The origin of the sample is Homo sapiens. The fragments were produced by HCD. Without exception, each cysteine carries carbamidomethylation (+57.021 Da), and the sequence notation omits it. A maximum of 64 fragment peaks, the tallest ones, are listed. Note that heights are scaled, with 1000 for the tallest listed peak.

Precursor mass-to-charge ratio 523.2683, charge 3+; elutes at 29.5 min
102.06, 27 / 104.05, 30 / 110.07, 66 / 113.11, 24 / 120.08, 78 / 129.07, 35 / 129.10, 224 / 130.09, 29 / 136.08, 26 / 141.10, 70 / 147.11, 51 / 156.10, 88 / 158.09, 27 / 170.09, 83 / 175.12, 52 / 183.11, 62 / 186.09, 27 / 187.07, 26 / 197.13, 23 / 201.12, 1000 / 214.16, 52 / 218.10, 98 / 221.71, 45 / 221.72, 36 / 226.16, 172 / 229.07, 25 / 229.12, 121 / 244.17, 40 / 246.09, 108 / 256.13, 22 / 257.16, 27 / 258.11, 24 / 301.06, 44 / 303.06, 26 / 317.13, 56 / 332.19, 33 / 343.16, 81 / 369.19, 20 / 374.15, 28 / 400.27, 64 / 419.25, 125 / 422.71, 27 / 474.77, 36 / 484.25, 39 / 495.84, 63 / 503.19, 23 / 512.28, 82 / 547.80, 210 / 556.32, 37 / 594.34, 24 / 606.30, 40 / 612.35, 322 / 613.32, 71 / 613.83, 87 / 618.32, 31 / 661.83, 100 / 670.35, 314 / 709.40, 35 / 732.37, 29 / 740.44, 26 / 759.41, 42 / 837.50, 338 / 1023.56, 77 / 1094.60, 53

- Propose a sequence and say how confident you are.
  DINMAGEPKPDRPK
Certainty: 99%

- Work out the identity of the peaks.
  102.06: immonium E | 104.05: immonium M | 129.07: int AG | 129.10: y1-H2O | 130.09: y1-NH3 | 147.11: y1 | 187.07: int GE | 201.12: a2 | 218.10: int NM-CO | 226.16: y2-H2O | 229.12: b2 | 244.17: y2 | 246.09: int NM | 258.11: int AGE | 317.13: int NMA | 343.16: b3 | 369.19: int PDR | 374.15: int NMAG | 400.27: y3 | 419.25: y7^2+ | 474.77: y8-H2O^2+ | 512.28: y9^2+ | 547.80: y10^2+ | 594.34: y5-H2O | 612.35: y5 | 613.32: y11^2+ | 613.83: y11^2+ 13C | 661.83: y12-NH3^2+ | 670.35: y12^2+ | 740.44: y6 | 837.50: y7 | 1023.56: y9 | 1094.60: y10

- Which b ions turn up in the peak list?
  b2 and b3.

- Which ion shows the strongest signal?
  The ion a2 accounts for m/z 201.12: the first 2 residues (DI), charge 1+, minus CO.